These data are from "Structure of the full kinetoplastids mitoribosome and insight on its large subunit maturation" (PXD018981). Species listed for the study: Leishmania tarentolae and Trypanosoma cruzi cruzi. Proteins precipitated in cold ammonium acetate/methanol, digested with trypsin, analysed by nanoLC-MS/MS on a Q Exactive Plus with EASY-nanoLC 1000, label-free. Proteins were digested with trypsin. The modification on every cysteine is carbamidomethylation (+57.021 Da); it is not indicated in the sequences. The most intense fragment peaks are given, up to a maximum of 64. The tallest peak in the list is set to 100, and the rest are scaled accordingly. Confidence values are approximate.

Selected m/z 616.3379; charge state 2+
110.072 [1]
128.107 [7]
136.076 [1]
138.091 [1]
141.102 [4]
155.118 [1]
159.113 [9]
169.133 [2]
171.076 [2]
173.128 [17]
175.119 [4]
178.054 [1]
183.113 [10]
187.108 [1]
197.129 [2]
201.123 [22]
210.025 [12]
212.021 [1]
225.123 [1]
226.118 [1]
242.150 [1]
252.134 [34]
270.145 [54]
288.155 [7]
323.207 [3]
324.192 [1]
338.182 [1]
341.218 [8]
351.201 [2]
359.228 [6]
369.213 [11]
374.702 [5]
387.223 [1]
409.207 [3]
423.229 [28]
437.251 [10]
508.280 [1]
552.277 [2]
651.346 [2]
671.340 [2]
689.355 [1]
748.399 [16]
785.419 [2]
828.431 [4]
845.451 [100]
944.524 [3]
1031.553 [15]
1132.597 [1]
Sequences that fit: {"VTSVPPVDVYR": "99%"}
Mods: none
Chemical formula: C56H90N14O17
Monoisotopic mass: 1230.6608 Da
Precursor error: +0.3 ppm
Bond coverage: 10 of 10
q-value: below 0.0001
Protein: Uncharacterized protein (LtaPh_1507700, A0A640KDV4)
Location: 224-234
Residues whose order the peaks leave open: none
Peak annotations: 136.08 immonium Y, 159.11 internal SV-CO, 169.13 internal VP-CO, 173.13 a2, 175.12 y1, 183.11 b2-H2O, 187.11 internal SV, 197.13 internal VP, 201.12 b2, 270.15 b3-H2O, 288.16 b3, 338.18 y2, 359.23 a4, 369.21 b4-H2O, 374.70 y6++, 387.22 b4, 409.21 internal PPVD, 423.23 y7++, 437.25 y3, 508.28 internal PPVDV, 552.28 y4, 651.35 y5, 671.34 internal PPVDVY, 748.40 y6, 828.43 y7-NH3, 845.45 y7, 944.52 y8, 1031.55 y9, 1132.60 y10